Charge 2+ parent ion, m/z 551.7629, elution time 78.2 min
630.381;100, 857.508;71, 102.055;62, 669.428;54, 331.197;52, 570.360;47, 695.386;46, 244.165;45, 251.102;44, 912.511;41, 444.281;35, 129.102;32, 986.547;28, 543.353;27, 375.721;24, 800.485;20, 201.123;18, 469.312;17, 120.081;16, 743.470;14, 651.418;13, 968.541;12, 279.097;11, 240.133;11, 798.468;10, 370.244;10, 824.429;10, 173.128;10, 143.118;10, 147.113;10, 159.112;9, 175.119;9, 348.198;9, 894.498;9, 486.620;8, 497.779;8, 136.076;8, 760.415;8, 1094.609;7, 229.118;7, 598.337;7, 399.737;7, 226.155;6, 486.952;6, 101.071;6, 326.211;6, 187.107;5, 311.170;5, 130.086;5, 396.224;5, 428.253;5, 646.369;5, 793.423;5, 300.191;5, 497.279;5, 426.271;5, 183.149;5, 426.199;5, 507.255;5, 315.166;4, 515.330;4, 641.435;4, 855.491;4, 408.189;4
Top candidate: DYEPFYLR [60%]
Matched peaks:
ion	m/z
immonium E	102.055
y5	695.386
a2	251.102
immonium F	120.081
b2	279.097
y6	824.429
y1	175.119
y5 2+	348.198
immonium Y	136.076
y4	598.337

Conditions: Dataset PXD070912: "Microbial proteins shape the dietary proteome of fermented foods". Peptides were generated by digestion with trypsin. MS2 spectra: HCD, acquired on Orbitrap Exploris 480.